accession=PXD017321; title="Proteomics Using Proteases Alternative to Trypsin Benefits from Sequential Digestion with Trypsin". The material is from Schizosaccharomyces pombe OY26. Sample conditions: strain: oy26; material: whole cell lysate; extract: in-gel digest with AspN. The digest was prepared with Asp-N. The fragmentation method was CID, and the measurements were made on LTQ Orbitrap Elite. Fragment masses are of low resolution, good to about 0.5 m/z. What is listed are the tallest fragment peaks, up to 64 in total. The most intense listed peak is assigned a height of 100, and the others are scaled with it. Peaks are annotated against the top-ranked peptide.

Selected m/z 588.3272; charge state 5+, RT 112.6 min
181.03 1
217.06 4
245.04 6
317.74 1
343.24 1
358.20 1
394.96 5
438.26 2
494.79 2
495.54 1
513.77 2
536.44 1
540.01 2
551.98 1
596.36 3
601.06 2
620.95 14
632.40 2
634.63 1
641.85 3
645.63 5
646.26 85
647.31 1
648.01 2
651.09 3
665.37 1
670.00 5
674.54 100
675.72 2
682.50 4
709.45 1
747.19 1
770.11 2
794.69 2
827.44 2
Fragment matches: 245.04: b2, 394.96: y8^2, 217.06: a2, 494.79: y10^2, 601.06: y12^2
Candidates:
* DEITVDELEKLNPLKLVLSPGPGHPAR	fairly confident, 90%
Modifications: none
Calculated monoisotopic mass: 2936.5971 Da
Bonds covered: 4 of 26
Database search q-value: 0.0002
From protein: Multifunctional tryptophan biosynthesis protein (trp1, Q92370)
Location: 60-86
Species: Schizosaccharomyces pombe
Observed mass: 2936.600 Da